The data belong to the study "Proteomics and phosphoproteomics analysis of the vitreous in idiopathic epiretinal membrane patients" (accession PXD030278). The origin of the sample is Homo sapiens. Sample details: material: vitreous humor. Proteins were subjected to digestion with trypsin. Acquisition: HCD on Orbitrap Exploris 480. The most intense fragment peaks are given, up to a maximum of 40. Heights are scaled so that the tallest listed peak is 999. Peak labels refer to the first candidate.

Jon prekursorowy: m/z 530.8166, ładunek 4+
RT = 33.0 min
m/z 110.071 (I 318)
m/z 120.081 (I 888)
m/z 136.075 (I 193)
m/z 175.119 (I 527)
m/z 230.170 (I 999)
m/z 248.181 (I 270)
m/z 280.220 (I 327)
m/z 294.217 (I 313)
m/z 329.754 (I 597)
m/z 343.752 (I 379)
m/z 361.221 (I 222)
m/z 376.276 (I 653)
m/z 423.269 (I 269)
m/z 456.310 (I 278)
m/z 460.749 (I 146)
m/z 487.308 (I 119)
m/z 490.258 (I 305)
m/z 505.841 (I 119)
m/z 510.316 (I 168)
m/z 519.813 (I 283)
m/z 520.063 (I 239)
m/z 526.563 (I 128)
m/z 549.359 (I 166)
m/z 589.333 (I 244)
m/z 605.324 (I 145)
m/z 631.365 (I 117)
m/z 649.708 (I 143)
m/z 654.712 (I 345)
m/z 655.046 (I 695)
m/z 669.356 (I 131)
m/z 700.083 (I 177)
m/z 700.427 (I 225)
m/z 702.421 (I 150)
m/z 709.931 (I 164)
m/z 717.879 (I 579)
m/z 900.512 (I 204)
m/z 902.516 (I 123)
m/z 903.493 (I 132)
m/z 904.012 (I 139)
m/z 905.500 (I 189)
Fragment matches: nothing assigned
Interpretation: unassigned
Observed mass: 2119.237 Da